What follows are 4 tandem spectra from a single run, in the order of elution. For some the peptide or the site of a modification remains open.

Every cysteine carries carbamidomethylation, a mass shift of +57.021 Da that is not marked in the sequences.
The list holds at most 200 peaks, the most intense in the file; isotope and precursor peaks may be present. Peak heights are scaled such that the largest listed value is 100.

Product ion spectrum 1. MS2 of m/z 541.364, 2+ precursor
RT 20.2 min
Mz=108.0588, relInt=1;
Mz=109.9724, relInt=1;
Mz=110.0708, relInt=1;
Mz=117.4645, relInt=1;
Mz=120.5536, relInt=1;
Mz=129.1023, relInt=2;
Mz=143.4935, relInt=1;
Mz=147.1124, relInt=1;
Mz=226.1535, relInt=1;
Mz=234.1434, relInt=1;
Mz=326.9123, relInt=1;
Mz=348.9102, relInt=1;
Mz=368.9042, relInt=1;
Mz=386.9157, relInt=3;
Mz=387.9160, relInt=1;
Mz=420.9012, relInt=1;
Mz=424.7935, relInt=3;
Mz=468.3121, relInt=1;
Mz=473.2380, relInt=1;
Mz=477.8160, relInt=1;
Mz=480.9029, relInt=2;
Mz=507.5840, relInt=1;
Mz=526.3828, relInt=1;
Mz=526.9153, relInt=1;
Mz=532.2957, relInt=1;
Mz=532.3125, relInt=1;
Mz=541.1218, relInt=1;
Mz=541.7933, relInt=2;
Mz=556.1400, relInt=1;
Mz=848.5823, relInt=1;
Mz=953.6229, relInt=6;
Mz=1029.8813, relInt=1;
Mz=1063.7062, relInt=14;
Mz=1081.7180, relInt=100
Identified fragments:
- 147.11: y1 +K
- 234.14: y2 +S
- 953.62: y8
- 526.38: b4
- 848.58: b7 +PPK
- 424.79: b7²⁺
- 468.31: b8²⁺ +S
- 129.10: y1-H2O
- 1081.72: p
Best match: KIRKPPKSK (good, 90%)
Modifications: none
Elemental formula: C49H92N16O11
Species: Homo sapiens

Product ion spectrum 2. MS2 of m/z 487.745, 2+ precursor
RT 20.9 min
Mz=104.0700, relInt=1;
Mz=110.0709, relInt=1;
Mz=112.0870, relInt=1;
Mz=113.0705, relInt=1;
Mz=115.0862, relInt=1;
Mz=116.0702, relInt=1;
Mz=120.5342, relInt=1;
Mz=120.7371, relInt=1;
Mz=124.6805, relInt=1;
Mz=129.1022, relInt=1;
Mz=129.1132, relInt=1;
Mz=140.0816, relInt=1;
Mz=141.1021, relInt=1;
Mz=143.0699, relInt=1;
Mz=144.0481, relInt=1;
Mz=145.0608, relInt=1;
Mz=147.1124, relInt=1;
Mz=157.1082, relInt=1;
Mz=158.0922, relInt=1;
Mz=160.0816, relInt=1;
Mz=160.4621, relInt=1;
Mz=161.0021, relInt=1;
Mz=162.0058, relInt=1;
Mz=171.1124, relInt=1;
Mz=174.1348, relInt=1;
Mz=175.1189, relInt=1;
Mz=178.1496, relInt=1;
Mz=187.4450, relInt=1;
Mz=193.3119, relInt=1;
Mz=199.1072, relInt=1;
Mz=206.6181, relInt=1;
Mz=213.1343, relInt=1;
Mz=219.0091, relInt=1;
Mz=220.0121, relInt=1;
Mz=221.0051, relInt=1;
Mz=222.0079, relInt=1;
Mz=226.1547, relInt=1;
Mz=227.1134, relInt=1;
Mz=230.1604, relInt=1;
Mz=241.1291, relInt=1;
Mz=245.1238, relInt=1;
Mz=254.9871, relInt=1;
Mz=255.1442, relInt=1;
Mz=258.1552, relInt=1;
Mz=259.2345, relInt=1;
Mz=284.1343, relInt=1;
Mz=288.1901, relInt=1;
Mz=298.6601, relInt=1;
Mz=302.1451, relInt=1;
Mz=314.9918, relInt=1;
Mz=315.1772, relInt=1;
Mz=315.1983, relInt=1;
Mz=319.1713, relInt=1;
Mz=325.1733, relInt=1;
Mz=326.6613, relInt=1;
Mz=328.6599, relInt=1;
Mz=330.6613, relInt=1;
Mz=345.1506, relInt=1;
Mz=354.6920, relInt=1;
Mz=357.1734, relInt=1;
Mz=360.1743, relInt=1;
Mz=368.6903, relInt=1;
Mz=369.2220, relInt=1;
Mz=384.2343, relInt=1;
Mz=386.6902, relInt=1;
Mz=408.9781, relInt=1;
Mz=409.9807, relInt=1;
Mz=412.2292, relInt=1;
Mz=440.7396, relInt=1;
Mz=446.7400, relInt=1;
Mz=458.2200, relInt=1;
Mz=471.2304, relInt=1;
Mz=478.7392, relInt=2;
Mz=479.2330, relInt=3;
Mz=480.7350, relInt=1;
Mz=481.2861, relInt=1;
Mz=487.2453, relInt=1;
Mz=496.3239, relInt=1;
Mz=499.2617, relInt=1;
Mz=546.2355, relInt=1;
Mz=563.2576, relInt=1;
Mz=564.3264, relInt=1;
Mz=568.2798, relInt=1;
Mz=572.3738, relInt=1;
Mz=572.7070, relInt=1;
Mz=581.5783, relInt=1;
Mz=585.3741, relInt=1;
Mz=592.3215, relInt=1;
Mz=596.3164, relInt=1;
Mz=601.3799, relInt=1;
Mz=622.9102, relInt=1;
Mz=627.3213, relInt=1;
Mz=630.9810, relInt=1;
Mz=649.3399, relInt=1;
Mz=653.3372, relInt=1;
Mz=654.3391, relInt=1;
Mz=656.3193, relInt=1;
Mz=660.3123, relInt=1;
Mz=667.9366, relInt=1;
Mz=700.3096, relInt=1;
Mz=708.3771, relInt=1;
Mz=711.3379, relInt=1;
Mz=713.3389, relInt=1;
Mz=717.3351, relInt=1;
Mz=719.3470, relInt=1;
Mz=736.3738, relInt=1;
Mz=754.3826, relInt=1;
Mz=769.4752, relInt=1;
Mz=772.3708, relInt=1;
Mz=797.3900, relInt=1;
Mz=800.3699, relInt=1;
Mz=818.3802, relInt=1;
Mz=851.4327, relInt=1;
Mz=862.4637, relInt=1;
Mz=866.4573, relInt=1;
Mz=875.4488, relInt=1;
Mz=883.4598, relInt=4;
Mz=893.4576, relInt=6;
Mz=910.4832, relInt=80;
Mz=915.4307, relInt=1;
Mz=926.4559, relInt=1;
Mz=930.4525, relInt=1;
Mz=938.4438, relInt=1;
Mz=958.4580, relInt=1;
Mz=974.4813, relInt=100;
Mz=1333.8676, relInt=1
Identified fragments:
- 175.12: y1 +R
- 319.17: y3 +GS
- 563.26: y5 +PM[+15.9949]
- 660.31: y6 +P
- 330.66: y6²⁺
- 717.34: y7 +G
- 818.38: y8 +T
- 258.16: b2 +RT
- 315.18: b3 +G
- 412.23: b4 +P
- 206.62: b4²⁺
- 255.14: b5²⁺ +P
- 656.32: b6 +M[+15.9949]
- 328.66: b6²⁺
- 713.34: b7 +G
- 357.17: b7²⁺
- 800.37: b8 +S
- 157.11: y1-H2O
- 158.09: y1-NH3
- 245.12: y2-NH3
- 302.15: y3-NH3
- 499.26: y5-CH4SO
- 546.24: y5-NH3
- 596.32: y6-CH4SO
- 298.66: y6-CH4SO²⁺
- 653.34: y7-CH4SO
- 700.31: y7-NH3
- 754.38: y8-CH4SO
- 241.13: b2-NH3
- 592.32: b6-CH4SO
- 649.34: b7-CH4SO
- 736.37: b8-CH4SO
- 129.11: a1
- 230.16: a2
- 384.23: a4
- 478.74: p-H2O²⁺
- 479.23: p-NH3²⁺
- 974.48: p
- 112.09: imm(R-NH3)
- 654.34: y7-CH4SO isotope
Best match: RTGPPM[+15.9949]GSR (tentative, 60%)

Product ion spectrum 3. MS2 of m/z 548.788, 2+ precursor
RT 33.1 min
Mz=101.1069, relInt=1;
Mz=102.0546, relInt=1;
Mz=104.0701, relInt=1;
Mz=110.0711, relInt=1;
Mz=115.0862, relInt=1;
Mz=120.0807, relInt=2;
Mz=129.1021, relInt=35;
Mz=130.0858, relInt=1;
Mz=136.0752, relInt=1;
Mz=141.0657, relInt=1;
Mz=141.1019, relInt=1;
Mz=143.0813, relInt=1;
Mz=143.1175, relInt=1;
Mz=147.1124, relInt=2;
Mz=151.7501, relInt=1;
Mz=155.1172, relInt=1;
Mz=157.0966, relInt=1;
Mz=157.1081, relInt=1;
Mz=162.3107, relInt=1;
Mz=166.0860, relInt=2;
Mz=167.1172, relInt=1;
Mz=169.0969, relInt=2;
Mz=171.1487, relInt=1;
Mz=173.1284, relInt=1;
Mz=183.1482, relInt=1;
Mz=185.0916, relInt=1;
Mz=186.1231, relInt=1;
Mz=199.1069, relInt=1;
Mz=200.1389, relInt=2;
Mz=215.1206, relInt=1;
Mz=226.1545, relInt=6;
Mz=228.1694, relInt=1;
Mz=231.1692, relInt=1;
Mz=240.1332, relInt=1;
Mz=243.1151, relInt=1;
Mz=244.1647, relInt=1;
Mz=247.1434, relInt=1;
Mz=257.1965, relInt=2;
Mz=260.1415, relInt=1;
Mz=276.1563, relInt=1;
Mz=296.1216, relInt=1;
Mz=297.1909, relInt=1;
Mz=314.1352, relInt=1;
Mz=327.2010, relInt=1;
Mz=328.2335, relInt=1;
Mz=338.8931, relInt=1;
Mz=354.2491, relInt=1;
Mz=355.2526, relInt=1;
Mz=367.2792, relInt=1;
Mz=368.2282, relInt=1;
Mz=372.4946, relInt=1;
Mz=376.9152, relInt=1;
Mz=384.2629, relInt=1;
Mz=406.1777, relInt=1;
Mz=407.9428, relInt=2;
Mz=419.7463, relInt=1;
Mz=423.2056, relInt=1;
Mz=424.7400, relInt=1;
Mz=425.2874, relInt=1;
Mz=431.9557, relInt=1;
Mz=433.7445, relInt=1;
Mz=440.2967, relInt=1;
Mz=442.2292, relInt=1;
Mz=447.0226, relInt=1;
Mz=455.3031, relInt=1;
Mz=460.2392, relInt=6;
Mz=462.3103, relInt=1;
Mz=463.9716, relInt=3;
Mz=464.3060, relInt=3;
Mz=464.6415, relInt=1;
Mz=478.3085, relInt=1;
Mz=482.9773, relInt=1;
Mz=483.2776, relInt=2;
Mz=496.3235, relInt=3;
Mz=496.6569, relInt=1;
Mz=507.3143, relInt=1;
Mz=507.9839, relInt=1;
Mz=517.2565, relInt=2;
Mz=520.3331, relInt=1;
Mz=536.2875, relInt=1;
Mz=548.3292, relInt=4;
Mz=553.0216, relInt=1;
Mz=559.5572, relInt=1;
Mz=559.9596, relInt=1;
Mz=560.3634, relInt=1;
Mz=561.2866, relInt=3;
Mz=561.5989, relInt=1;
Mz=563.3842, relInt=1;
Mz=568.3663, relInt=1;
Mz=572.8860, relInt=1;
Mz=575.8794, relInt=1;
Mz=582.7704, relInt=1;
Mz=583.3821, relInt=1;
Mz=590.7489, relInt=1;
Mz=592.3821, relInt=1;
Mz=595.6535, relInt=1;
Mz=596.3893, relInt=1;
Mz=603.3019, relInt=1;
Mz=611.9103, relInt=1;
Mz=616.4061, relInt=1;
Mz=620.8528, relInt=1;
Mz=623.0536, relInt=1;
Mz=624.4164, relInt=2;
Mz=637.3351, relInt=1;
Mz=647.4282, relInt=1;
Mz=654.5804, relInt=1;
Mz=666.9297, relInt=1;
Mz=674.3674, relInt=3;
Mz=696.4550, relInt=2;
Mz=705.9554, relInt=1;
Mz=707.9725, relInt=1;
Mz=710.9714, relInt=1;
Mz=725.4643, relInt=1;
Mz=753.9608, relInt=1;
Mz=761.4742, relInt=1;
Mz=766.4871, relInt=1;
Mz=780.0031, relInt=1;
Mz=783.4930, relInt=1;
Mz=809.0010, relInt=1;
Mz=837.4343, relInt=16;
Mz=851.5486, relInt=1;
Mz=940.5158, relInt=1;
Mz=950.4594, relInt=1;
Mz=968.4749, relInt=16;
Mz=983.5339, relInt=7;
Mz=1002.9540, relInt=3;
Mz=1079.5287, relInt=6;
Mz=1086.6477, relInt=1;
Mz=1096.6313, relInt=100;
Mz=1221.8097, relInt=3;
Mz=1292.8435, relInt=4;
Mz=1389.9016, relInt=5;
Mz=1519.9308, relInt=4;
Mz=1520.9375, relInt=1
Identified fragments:
- 147.11: y1 +K
- 276.16: y2 +E
- 460.24: y4 +PS
- 561.29: y5 +T
- 674.37: y6 +L
- 837.43: y7 +Y
- 968.47: y8 +M
- 260.14: b2 +KM
- 423.21: b3 +Y
- 536.29: b4 +L
- 637.34: b5 +T
- 950.46: b8 +PSE
- 129.10: y1-H2O
- 130.09: y1-NH3
- 442.23: y4-H2O
- 243.12: b2-NH3
- 406.18: b3-NH3
- 101.11: a1
- 102.05: imm(E)
- 136.08: imm(Y)
Best match: KMYLTPSEK (firm, 99%)
Modifications: none
Elemental formula: C49H81N11O15S
Species: Homo sapiens

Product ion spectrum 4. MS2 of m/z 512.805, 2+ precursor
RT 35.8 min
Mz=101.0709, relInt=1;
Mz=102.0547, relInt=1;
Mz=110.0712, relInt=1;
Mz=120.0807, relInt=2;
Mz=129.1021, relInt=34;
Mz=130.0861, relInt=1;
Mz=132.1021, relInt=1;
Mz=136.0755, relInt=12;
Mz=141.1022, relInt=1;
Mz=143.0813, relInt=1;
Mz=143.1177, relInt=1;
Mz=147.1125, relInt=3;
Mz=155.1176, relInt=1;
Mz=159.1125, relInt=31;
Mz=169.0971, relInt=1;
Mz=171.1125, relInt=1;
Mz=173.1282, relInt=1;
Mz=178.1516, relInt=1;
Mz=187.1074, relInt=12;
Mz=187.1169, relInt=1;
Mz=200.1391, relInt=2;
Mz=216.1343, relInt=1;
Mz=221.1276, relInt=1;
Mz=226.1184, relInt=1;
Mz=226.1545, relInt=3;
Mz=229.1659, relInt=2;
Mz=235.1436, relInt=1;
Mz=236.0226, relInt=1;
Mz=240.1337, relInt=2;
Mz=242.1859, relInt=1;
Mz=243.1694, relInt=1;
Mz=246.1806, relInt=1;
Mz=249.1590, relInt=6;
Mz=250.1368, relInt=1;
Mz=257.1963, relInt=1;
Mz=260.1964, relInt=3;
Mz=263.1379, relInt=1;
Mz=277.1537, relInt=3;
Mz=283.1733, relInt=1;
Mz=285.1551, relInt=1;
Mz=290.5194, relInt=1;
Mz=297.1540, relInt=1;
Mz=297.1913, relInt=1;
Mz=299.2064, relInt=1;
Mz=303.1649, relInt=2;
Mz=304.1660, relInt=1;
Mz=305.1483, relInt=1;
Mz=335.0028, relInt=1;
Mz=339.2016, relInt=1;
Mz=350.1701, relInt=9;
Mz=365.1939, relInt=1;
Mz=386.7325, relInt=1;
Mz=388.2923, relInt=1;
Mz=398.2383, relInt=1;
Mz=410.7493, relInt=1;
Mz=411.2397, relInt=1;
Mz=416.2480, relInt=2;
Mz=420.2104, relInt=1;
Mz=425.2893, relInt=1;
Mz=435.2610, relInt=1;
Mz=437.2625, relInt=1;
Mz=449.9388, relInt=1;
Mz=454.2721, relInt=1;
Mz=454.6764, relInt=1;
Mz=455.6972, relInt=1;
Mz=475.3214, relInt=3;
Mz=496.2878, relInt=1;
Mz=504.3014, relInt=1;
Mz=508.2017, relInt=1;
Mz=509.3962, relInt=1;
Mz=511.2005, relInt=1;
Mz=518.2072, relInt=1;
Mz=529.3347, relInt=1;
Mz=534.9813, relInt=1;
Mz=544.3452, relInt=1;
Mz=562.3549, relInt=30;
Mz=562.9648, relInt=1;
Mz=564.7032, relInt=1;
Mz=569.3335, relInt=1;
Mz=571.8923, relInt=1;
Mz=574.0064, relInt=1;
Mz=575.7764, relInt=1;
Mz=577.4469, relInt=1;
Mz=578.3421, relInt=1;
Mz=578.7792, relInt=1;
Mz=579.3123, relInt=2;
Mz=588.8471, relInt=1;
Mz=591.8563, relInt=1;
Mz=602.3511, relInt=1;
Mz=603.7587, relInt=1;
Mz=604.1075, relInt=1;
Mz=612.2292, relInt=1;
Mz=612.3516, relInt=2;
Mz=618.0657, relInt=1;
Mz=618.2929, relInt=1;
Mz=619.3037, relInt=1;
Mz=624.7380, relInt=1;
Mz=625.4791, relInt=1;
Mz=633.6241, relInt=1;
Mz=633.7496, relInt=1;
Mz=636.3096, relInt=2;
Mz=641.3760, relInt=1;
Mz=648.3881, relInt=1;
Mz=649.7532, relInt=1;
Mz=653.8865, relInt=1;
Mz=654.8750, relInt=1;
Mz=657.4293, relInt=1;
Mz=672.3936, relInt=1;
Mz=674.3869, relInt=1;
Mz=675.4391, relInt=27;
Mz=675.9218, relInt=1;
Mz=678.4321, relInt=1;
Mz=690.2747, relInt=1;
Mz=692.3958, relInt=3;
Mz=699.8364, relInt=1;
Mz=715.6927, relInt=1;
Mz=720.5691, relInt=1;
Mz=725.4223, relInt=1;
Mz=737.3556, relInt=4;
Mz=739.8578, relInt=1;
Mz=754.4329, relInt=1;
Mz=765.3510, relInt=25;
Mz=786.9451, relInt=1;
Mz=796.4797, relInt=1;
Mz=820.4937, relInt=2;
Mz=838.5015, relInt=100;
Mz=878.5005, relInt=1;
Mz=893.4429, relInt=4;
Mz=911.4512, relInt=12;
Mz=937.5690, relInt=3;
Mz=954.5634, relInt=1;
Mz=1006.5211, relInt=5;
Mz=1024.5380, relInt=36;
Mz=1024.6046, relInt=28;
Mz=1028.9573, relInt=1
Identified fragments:
- 147.11: y1 +K
- 260.20: y2 +L
- 388.29: y3 +K
- 475.32: y4 +S
- 562.35: y5 +S
- 675.44: y6 +L
- 838.50: y7 +Y
- 937.57: y8 +V
- 187.11: b2 +SV
- 350.17: b3 +Y
- 878.50: b8
- 129.10: y1-H2O
- 130.09: y1-NH3
- 242.19: y2-H2O
- 243.17: y2-NH3
- 544.35: y5-H2O
- 657.43: y6-H2O
- 820.49: y7-H2O
- 410.75: y7-H2O²⁺
- 411.24: y7-NH3²⁺
- 169.10: b2-H2O
- 619.30: b6-H2O
- 159.11: a2
- 1024.60: p
- 216.13: internal SK
- 235.14: internal VY-CO
- 249.16: internal YL-CO
- 263.14: internal VY
- 277.15: internal YL
- 285.16: internal SSK-H2O
- 303.16: internal SSK
- 416.25: internal LSSK
- 136.08: imm(Y)
- 304.17: internal SSK isotope
Best match: SVYLSSKLK (firm, 99%)
Modifications: none
Elemental formula: C47H81N11O14
Species: Homo sapiens

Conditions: Source species: Homo sapiens. Immunopeptidomics of the Jurkat T-cell leukemia line, in which HLA class I peptides were isolated after cell lysis with different detergents at concentrations above or below their critical micelle concentration. The data serve to test a computational pipeline that refines peptide-spectrum assignment using the HLA allele binding specificities of the cell line. Digestion enzyme: none used. Acquisition was done on Orbitrap Fusion Lumos.